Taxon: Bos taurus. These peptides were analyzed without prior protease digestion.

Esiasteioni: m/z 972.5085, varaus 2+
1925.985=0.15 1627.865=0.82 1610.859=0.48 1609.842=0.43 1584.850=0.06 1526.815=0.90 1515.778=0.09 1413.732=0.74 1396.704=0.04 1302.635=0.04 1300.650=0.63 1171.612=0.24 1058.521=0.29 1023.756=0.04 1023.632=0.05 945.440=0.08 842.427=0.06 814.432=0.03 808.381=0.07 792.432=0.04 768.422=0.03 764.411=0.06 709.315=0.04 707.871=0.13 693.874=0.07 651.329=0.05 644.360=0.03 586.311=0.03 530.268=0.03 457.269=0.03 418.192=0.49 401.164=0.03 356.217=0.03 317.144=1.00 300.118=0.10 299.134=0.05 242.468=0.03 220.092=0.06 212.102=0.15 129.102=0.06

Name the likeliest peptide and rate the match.
[Gln->pyro-Glu]-QPQDKEVHIIELITPNS (99%)

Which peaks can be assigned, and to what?
y3: 317.144
b13: 1526.815
b14: 1627.865
b12: 1413.732
b11: 1300.650
y4: 418.192
b14-H2O isotope: 1610.859
b14-H2O: 1609.842
b9: 1058.521
b10: 1171.612
internal-PN: 212.102
y3-NH3: 300.118
b8: 945.440
b7: 808.381
y2: 220.092
y3-H2O: 299.134
b12-NH3: 1396.704
b6: 709.315
y6: 644.360
b14++: 814.432
b10++: 586.311
internal-IIE: 356.217
y4-NH3: 401.164

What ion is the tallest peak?
m/z 317.144 is assigned as y3, that is, the last 3 residues (PNS), charge 1+.